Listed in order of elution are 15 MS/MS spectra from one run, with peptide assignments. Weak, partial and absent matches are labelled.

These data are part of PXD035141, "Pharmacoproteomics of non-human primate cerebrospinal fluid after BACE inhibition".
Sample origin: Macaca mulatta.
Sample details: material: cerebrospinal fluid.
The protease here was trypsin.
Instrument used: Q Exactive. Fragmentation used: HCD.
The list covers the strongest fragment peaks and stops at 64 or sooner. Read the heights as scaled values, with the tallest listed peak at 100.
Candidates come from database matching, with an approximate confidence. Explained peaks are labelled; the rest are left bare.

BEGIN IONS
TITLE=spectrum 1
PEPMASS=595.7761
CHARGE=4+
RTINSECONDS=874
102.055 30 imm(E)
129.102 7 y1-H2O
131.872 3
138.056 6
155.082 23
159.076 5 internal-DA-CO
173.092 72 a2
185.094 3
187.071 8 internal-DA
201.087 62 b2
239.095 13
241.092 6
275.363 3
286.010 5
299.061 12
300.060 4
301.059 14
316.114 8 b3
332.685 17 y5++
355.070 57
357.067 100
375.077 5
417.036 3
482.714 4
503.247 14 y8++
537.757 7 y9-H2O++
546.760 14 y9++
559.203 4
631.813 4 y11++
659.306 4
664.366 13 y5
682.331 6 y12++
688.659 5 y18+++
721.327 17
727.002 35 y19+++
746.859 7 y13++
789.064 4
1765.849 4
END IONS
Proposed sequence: AEDAENEKETAVSPEDHSHRK as its M+1 isotope (confidence 90%)
Molecular formula: C96H151N31O40 | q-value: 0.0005

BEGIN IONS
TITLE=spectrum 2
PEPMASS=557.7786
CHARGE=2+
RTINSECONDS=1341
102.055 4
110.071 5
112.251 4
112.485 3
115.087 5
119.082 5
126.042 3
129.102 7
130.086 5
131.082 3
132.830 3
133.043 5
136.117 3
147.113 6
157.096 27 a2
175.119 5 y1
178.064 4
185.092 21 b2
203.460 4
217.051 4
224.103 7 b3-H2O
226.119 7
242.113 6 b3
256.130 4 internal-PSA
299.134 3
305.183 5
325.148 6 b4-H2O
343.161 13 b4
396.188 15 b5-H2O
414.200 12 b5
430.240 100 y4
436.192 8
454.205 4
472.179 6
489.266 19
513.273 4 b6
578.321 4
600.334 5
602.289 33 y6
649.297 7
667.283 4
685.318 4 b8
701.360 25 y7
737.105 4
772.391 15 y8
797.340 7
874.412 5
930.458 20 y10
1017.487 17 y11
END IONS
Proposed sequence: PSGTAVGDPSAR (confidence 99%)
Molecular formula: C45H75N15O18 | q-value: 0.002

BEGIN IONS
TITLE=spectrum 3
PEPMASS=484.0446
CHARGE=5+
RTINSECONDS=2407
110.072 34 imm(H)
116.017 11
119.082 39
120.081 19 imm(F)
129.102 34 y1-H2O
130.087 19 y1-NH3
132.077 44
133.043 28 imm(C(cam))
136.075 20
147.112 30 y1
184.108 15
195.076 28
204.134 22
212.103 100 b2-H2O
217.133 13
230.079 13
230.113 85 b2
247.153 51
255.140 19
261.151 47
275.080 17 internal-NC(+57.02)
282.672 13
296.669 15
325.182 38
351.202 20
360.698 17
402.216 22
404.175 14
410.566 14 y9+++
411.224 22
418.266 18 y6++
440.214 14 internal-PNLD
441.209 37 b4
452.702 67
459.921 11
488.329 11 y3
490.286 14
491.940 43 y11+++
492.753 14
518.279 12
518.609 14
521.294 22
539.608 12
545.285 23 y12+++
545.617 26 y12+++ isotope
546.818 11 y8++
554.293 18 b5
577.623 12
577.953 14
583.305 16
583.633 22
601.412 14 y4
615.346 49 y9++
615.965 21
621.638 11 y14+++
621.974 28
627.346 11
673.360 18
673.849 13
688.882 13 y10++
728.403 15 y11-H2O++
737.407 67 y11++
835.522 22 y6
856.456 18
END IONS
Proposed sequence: TQPNLDNC(+57.02)PFHEQPHLK(+57.02)RK (confidence 70%); else another sequence or form (confidence 30%)

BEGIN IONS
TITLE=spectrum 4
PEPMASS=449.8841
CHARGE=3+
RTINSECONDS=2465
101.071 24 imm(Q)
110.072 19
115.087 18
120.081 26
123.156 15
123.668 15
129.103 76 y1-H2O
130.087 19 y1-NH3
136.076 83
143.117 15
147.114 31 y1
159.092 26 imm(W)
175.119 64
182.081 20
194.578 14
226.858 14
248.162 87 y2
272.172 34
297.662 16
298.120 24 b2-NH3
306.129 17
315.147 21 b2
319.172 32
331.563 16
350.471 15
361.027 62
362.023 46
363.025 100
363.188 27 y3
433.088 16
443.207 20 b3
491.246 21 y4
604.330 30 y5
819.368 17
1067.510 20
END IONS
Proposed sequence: WQQQGDLQDTK as its M+1 isotope (confidence 99%)
Molecular formula: C57H87N17O21 | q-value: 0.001

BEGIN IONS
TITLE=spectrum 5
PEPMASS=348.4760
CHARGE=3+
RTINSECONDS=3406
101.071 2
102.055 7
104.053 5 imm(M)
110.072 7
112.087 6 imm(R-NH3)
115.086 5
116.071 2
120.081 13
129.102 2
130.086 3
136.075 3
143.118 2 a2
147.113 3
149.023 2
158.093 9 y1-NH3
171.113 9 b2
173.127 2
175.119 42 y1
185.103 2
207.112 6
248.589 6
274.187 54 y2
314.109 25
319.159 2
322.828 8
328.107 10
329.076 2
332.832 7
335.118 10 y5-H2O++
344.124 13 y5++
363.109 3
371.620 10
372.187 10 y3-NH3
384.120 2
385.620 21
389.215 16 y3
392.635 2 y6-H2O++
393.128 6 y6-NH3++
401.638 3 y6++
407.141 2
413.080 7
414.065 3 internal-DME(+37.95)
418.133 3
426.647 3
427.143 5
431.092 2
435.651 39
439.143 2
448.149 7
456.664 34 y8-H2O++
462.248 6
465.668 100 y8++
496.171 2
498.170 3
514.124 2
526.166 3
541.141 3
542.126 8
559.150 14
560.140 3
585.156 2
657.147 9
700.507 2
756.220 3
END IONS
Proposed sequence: LGADMEDVR + a calcium ion in place of two protons (+37.947 Da) (site open) (confidence 90%)

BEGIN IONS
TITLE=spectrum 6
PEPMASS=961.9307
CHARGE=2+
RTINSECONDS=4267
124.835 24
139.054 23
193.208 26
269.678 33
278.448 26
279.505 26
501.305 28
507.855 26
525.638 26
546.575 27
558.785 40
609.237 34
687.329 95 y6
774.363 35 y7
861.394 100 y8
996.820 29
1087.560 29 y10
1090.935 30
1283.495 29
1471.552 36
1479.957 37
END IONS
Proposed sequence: TESGEDTDLISSPQEEGK as its M+1 isotope (confidence 60%); else another sequence or form (confidence 40%)

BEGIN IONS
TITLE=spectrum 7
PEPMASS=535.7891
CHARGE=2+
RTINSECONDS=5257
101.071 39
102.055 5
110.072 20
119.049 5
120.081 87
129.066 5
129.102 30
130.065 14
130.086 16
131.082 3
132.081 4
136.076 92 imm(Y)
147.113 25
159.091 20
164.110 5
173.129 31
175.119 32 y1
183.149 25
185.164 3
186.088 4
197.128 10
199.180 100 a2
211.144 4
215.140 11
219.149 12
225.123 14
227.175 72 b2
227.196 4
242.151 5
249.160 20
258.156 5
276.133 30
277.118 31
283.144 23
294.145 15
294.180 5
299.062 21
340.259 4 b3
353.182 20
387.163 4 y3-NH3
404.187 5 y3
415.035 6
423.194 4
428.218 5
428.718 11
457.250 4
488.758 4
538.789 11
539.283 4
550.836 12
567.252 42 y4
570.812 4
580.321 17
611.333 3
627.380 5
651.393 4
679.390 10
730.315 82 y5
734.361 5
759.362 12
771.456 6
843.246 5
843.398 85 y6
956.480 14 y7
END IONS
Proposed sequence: LLIYYNDR as its M+1 isotope (confidence 99%)
Molecular formula: C50H76N12O14 | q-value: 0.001

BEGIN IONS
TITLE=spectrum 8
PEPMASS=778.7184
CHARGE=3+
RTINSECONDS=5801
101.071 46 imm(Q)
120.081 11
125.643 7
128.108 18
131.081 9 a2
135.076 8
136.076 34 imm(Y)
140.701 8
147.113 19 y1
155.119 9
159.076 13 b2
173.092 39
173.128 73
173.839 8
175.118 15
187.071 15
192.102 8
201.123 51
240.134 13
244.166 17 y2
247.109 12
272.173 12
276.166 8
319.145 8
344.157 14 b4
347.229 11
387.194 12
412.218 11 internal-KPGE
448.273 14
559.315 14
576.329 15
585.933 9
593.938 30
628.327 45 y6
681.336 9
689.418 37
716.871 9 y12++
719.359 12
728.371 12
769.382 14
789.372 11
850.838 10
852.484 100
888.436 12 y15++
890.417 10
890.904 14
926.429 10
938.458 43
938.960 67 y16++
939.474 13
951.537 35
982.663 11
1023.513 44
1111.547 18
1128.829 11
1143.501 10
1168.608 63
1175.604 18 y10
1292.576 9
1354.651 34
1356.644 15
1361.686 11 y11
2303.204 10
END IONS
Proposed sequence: ASQGITN(+0.98)DLAWYQQKPGETPK as its M+1 isotope (confidence 90%)
Molecular formula: C103H157N27O35

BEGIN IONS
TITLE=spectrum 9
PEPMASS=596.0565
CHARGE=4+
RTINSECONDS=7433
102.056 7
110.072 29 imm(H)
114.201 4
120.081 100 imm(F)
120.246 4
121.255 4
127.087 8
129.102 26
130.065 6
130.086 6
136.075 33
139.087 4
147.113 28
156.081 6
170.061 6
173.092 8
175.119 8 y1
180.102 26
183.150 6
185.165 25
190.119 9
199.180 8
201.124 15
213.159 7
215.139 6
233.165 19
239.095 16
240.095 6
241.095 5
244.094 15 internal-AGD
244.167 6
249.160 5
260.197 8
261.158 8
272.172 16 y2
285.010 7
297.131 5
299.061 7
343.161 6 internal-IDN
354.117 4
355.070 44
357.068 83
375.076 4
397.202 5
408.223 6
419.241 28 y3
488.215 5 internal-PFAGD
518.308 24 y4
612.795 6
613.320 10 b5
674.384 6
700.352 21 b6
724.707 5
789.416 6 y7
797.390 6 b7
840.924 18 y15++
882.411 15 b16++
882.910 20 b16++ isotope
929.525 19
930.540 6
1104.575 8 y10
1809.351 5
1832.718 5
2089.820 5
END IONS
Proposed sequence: WRVNGSPIDNHPFAGDVVFPR as its M+1 isotope (confidence 99%)
Molecular formula: C109H158N32O29 | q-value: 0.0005

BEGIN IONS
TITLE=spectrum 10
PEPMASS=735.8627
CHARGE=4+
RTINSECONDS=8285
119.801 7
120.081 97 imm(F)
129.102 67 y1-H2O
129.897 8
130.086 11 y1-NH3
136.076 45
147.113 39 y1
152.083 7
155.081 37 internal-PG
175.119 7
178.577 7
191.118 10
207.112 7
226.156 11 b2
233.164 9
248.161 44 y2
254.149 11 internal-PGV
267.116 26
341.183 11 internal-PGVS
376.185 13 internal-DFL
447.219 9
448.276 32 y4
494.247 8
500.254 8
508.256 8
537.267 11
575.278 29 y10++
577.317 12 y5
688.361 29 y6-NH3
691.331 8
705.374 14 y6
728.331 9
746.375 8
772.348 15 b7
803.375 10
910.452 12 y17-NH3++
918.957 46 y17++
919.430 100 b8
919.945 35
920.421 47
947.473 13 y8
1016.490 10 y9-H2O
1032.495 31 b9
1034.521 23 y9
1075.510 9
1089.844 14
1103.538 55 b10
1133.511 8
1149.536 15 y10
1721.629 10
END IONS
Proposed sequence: KPSENTDFLAPGVSSFIDSNQQESITK as its M+1 isotope (confidence 99%)
Molecular formula: C127H199N33O47 | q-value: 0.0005

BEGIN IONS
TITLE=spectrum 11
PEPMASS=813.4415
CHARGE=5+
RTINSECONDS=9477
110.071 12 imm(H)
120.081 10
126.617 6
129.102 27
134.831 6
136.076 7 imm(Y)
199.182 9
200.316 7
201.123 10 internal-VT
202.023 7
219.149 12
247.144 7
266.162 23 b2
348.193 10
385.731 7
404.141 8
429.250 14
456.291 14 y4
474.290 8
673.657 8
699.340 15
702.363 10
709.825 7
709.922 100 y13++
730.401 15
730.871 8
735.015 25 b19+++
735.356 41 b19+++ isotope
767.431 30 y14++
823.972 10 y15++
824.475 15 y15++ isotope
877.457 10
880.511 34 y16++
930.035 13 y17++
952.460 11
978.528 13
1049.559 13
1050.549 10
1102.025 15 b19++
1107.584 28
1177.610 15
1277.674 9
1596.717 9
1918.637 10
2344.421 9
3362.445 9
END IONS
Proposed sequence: HKPWLEPTYHGIVTENDNAVLLDPPLIALDKDAPLR as its M+2 isotope (confidence 60%); else another sequence or form (confidence 40%)

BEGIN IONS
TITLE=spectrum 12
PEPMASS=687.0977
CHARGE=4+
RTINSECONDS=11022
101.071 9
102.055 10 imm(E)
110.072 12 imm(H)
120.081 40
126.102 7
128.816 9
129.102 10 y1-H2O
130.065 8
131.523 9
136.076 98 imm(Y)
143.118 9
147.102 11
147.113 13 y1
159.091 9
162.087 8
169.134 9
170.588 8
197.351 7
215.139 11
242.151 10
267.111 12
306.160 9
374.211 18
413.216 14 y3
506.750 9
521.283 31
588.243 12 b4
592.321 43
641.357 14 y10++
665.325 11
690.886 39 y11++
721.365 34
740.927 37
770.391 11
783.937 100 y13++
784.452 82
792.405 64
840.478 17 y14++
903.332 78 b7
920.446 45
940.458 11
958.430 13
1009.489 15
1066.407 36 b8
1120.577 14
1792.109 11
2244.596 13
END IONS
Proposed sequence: (+43.01)-RMPC(+57.02)AEDYLSVVLNRLC(+57.02)VLHEK (confidence 30%); else another sequence or form (confidence 70%)

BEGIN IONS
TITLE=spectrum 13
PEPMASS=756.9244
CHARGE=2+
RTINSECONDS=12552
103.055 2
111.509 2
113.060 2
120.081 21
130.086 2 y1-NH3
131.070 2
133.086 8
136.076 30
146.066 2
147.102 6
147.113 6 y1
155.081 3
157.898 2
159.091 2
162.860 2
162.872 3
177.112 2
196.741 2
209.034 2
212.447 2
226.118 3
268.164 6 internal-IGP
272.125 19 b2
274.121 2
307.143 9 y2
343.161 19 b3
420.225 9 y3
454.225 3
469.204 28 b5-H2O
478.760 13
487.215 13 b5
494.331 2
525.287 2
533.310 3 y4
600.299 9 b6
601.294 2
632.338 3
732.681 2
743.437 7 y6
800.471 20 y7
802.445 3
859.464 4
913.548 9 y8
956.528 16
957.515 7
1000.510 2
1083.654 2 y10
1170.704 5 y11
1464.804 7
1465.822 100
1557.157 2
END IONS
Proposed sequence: (+43.01)-DIASGLIGPLIIC(+57.02)K (confidence 90%)
Molecular formula: C67H117N17O20S | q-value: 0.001

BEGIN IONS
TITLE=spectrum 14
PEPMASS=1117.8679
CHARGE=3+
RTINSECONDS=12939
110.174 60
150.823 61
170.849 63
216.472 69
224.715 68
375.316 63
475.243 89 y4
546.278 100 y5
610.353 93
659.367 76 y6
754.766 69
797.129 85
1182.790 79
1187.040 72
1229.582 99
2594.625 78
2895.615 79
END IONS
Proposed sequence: MGPTVAPIC(+57.02)LPGTSSDYNLM(+15.99)DGDLGLIAGWGR as its M+1 isotope (confidence 35%); else MGPTVAPIC(+57.02)LP(+15.99)GTSSDYNLMDGDLGLIAGWGR as its M+1 isotope (confidence 20%); else another sequence or form (confidence 45%)
The doubt is over which residue is modified.

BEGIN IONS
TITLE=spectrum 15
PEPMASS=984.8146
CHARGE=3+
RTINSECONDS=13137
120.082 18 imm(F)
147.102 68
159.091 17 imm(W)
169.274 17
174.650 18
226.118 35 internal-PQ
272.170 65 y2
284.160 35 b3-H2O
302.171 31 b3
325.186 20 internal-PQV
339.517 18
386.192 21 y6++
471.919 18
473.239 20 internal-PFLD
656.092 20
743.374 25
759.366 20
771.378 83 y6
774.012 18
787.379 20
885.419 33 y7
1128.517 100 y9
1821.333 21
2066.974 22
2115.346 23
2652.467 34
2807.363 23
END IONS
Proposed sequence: TSIYPFLDFMPSPQVVGWNPC(+57.02)LEPR as its M+2 isotope (confidence 60%); else another sequence or form (confidence 40%)